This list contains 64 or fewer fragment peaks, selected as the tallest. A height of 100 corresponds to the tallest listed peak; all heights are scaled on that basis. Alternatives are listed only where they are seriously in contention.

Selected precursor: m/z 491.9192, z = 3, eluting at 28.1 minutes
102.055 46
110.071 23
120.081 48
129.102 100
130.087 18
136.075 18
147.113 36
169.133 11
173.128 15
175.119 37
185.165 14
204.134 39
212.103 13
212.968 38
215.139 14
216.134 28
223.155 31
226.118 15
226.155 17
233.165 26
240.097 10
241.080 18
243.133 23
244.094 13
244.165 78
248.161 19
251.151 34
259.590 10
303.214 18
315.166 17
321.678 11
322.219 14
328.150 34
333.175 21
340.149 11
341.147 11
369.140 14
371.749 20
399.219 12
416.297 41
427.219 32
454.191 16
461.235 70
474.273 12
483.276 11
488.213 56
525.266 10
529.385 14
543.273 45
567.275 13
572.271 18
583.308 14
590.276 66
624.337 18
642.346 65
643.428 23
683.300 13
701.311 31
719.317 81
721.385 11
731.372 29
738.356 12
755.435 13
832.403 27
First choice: SKPTEVLEEGAEGK
Est. probability: 0.99
Other candidates: nothing close
PTMs: none
Calculated mass: 1472.7359 Da
Precursor mass error: -0.1 ppm
Explained intensity: 48%
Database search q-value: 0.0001
Protein: Golgin A4 (GOLGA4, A0A3Q1N365)
Order taken from the database: S1-K2, P3-E5, G10-A11
Marked peaks: 102.055 (immonium E), 129.102 (y1-H2O), 130.087 (y1-NH3), 147.113 (y1), 204.134 (y2), 216.134 (b2), 315.166 (y3-H2O), 321.678 (b6++), 328.150 (int PTE), 333.175 (y3), 427.219 (int PTEV), 461.235 (y5), 525.266 (b5-H2O), 543.273 (b5), 572.271 (y6-H2O), 590.276 (y6), 624.337 (b6-H2O), 642.346 (b6), 701.311 (y7-H2O), 719.317 (y7), 755.435 (b7), 832.403 (y8)

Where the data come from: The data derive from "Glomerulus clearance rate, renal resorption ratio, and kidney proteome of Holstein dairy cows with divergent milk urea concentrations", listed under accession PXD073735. The biological material was derived from Bos taurus. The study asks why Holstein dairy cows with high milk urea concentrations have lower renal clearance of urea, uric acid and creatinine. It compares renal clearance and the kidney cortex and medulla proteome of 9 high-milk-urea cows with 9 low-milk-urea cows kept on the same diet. Conditions of this sample: strain: German Holstein; material: kidney cortex and medulla; medium: total mixed ration, 15% crude protein. The digest was prepared with trypsin. Mass spectrometer: Q Exactive HF.